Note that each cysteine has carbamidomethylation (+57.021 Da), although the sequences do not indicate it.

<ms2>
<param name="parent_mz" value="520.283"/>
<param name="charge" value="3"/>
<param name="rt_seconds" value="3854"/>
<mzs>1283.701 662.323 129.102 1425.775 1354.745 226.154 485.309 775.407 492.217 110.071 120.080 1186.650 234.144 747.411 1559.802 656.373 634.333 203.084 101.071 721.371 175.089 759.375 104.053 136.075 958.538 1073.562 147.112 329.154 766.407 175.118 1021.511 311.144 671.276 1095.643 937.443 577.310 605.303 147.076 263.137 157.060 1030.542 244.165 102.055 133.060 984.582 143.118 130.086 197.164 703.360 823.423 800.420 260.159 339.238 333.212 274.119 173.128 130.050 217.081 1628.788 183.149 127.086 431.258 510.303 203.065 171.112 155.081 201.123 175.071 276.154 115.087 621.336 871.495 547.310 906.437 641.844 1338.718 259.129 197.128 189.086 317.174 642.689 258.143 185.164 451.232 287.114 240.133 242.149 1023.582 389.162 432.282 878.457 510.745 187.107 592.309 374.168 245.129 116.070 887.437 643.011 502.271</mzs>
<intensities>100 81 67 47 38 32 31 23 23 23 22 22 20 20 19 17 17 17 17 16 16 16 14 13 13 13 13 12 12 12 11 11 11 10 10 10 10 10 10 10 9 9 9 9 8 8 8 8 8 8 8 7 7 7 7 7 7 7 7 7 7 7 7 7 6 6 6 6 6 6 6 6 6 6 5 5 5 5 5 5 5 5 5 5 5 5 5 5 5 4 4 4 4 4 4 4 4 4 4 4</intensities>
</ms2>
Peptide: RGDYIGLQGNPKLQ
Confidence in the match: almost certain, 99%
Chemical formula: C68H111N21O21
Monoisotopic mass: 1557.8263 Da
Bonds covered: 9 of 13
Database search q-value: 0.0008
Annotated peaks: 662.323 b6 | 485.309 y4 | 775.407 b7 | 492.217 b4 | 747.411 a7 | 656.373 y6 | 634.333 a6 | 101.071 immonium Q | 136.075 immonium Y | 329.154 b3 | 311.144 b3-H2O | 577.310 a5 | 605.303 b5 | 147.076 y1 | 260.159 y2 | 130.050 y1-NH3 | 242.149 y2-H2O
Further peaks fit a co-eluting peptide: KIETRDGKLVSESSDVVSK (4+, m/z 520.03): 147.112 y1 | 234.144 y2 | 333.212 y3 | 432.282 y4 | 547.310 y5 | 721.371 y7 | 800.420 b7 | 937.443 y9

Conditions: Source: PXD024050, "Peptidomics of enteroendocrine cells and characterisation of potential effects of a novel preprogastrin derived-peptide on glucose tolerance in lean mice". Sample: Mus musculus. Which protease was used? None; the peptides were measured undigested. Tandem mass spectra were obtained on Q Exactive.